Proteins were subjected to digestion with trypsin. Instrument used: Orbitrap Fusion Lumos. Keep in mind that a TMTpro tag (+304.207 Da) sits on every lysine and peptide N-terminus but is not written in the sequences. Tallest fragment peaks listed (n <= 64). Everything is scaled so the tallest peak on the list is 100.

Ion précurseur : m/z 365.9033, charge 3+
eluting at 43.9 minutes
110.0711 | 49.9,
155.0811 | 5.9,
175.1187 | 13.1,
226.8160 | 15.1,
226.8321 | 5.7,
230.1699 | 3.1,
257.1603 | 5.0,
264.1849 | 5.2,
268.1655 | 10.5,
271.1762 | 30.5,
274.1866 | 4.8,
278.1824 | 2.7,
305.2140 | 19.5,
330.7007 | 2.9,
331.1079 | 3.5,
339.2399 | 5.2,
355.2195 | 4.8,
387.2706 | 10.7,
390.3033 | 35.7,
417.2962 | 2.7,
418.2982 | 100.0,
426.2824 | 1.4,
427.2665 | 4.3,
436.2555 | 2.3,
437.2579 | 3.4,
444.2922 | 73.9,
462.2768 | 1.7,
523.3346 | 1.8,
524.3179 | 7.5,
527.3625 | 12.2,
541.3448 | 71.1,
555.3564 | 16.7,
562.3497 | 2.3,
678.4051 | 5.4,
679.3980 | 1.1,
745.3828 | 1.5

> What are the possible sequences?
LHPGLVR, probability 0.99

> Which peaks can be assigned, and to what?
H immonium at 110.0711 | internal PG at 155.0811 | y1 at 175.1187 | y2-NH3 at 257.1603 | internal PGL at 268.1655 | y5++ at 271.1762 | y2 at 274.1866 | b2++ at 278.1824 | intact tag at 305.2140 | b4++ at 355.2195 | y3 at 387.2706 | a1 at 390.3033 | b1 at 418.2982 | y4-H2O at 426.2824 | y4-NH3 at 427.2665 | y4 at 444.2922 | y5-NH3 at 524.3179 | a2 at 527.3625 | y5 at 541.3448 | b2 at 555.3564 | y6 at 678.4051

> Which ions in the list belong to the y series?
y1, y2, y3, y4, y5 and y6.